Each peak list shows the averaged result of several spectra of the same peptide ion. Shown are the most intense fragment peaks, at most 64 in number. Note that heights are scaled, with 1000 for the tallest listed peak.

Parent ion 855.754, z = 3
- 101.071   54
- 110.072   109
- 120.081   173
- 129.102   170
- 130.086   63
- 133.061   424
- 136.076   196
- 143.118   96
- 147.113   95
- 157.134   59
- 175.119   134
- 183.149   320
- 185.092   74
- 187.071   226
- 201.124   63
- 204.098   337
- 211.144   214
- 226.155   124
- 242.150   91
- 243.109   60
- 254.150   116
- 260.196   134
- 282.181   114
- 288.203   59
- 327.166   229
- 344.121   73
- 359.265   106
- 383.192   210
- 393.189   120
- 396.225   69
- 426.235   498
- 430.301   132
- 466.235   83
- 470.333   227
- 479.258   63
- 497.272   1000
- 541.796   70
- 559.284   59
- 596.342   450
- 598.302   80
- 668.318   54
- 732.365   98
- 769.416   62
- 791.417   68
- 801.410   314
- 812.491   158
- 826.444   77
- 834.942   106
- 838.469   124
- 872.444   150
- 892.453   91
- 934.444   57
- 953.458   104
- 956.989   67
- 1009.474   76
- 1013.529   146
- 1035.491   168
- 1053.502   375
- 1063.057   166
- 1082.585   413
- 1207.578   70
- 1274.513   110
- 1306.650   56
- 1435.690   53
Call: TPGHPEIGYTPGVETTTGPLGQGLAN(deam), probability 40%; or TPGHPEIGYTPGVETTTGPLGQ(deam)GLAN, probability 15%
Positional isomers that this scan does not fully resolve.
Peak annotations under the best match:
- b4, 393.189
- b7, 732.365
- b10, 1053.502
- b12, 1207.578
- b13, 1306.650
- b14, 1435.690
- y2-18, 187.071
- b9-18, 934.444
- b10-18, 1035.491
- imm. Q, 101.071
- imm. H, 110.072
- imm. Y, 136.076

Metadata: Material from Escherichia coli was analysed. Fragmentation technique: HCD.